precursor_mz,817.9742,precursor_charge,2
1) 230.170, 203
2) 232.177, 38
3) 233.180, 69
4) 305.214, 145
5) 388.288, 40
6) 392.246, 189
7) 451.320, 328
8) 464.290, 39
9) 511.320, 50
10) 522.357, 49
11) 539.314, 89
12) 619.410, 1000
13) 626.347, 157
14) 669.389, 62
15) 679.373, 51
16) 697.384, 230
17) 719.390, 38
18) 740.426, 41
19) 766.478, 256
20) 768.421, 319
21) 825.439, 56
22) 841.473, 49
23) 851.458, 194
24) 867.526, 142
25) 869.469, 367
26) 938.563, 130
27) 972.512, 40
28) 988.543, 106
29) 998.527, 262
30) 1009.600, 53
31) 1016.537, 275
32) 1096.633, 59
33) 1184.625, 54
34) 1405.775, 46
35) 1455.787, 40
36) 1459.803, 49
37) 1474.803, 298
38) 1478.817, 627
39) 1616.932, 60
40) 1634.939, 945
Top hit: [TMTpro]-SFSAATFPAK[TMTpro]
Chance of being right: 0.99
Mods: a TMTpro tag on the N-terminus and a TMTpro tag on K10
Formula: C64[13C]14H121N13[15N]4O20
Calculated mass: 1633.9325 Da
Share of listed intensity explained: 77%
Cleavages seen: 9 of 9
From protein: Synaptopodin-2 (SYNPO2, A0A9F2R280)
Position in protein: 1212-1221
Taxon: Python bivittatus
Precursor neutral mass: 1633.934 Da
Order not shown by the fragments: none
Ion assignments:
  305.214 whole tag
  392.246 b1
  451.320 y1
  511.320 a2
  522.357 y2
  539.314 b2
  619.410 y3
  626.347 b3
  669.389 a4
  679.373 b4-H2O
  697.384 b4
  740.426 a5
  766.478 y4
  768.421 b5
  841.473 a6
  851.458 b6-H2O
  867.526 y5
  869.469 b6
  938.563 y6
  988.543 a7
  998.527 b7-H2O
  1009.600 y7
  1016.537 b7
  1096.633 y8
  1184.625 b9
  1634.939 prec

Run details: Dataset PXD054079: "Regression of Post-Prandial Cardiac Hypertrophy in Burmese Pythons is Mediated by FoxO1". Organism of origin: Python bivittatus. Sample conditions: material: heart ventricle tissue; mixed: pooled feeding timepoints (TMT multiplex). Digestion enzyme: trypsin. The spectra were recorded on Q Exactive HF-X. The software merged each recognised isotope cluster into one peak at charge 1.